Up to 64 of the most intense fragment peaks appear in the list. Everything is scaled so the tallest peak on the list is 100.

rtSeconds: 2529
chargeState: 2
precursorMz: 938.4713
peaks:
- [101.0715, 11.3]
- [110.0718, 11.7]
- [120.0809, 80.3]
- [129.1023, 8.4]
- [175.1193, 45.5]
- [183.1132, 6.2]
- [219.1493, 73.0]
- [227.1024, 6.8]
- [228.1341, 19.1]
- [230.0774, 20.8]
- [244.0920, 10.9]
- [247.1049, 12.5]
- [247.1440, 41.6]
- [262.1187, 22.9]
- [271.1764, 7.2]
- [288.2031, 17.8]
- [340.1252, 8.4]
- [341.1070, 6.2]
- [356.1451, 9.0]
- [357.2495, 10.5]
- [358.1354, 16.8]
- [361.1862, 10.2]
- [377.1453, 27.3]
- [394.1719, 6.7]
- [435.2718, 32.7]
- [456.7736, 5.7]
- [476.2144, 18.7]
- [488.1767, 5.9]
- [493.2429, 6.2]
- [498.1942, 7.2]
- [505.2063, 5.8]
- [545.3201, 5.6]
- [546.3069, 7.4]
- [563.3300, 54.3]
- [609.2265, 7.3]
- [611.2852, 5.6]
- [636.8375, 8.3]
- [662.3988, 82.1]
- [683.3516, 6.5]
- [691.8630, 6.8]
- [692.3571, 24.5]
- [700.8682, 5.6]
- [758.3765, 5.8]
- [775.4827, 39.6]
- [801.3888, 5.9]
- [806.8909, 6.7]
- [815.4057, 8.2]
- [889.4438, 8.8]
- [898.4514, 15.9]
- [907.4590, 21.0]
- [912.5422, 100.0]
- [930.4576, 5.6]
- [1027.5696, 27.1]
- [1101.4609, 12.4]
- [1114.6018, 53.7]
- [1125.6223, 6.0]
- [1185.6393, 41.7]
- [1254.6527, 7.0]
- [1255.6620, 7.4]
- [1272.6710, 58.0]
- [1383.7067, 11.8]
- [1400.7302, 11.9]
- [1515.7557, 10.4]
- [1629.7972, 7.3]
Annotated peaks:
  175.1193 y1
  288.2031 y2
  435.2718 y3
  563.3300 y4
  662.3988 y5
  775.4827 y6
  912.5422 y7
  1027.5696 y8
  1114.6018 y9
  1185.6393 y10
  1272.6710 y11
  636.8375 y11^2+
  1400.7302 y12
  700.8682 y12^2+
  1515.7557 y13
  758.3765 y13^2+
  1629.7972 y14
  815.4057 y14^2+
  247.1440 b2
  361.1862 b3
  476.2144 b4
  1101.4609 b10
  271.1764 y2-NH3
  545.3201 y4-H2O
  546.3069 y4-NH3
  1254.6527 y11-H2O
  1383.7067 y12-NH3
  691.8630 y12-H2O^2+
  692.3571 y12-NH3^2+
  806.8909 y14-NH3^2+
  219.1493 a2
  228.1341 internal VQ
  230.0774 internal ND
  244.0920 internal DQ
  262.1187 internal FN
  340.1252 internal SDH
  358.1354 internal NDQ
  377.1453 internal FND
  505.2063 internal FNDQ
  101.0715 immonium Q
  110.0718 immonium H
  120.0809 immonium F
  1255.6620 y11-H2O isotope
Suggested sequence: VFNDQSASDHIVQFLR, probability 99%
PTMs: none
Explained intensity: 86%
Cleavages seen: 14 of 15
Measured neutral mass: 1874.928 Da

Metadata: The analysed material came from Homo sapiens. The sample: material: ejaculated spermatozoa. The proteins underwent trypsin digestion. The technique used to fragment the peptides was HCD.